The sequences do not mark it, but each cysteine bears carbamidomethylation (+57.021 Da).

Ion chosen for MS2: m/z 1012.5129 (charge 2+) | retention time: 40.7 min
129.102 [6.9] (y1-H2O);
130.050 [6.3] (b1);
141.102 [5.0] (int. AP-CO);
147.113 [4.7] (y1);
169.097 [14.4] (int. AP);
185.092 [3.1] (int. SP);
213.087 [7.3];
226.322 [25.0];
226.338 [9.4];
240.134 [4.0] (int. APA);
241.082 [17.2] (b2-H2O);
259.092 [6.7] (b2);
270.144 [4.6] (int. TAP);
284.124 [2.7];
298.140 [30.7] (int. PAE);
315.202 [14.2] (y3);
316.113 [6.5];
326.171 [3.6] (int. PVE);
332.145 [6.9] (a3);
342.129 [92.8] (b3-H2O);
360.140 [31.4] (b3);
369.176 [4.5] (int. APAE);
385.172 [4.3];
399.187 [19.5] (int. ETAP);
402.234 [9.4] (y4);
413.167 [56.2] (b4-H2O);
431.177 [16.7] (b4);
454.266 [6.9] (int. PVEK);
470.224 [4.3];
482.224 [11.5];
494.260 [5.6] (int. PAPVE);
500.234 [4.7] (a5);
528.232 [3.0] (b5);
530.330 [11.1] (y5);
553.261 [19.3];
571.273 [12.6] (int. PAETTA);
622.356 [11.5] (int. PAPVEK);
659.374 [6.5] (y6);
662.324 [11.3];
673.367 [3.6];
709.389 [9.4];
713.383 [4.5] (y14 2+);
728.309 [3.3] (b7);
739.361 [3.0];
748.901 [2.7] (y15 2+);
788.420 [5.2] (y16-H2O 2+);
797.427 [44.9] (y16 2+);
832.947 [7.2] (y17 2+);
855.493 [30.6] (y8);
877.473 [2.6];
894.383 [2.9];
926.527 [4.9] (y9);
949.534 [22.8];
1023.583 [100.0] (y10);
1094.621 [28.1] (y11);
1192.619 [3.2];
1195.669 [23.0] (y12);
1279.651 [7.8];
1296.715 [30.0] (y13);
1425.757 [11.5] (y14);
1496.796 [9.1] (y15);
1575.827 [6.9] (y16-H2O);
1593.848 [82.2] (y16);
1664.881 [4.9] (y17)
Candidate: [Acetyl]-SETAPAETTAPAPVEKSPAK - 0.99
Mods: acetylation on the N-terminus
Formula: C87H142N22O33
Theoretical neutral mass: 2023.0110 Da
Precursor mass error: +0.1 ppm
Share of listed intensity explained: 84%
Source protein: Histone H1.5 (H1-5, D3ZBN0)
Protein's organism: Rattus norvegicus
Precursor neutral mass: 2023.011 Da

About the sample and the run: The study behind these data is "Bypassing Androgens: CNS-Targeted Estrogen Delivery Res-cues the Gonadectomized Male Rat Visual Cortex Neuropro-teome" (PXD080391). Organism: Rattus norvegicus. Visual cortex homogenized in 8 M urea, reduced, alkylated, trypsin digested, C18 cleanup; nanoLC on PepMap Neo C18 with Orbitrap Exploris 480, positive mode, DDA (90 min gradient) and DIA (60 min, variable 8 m/z windows). Conditions of this sample: strain: Brown Norway; material: visual cortex; treatment: orchiectomy. Protein digestion was performed with trypsin. Mass spectrometer used: Orbitrap Exploris 480.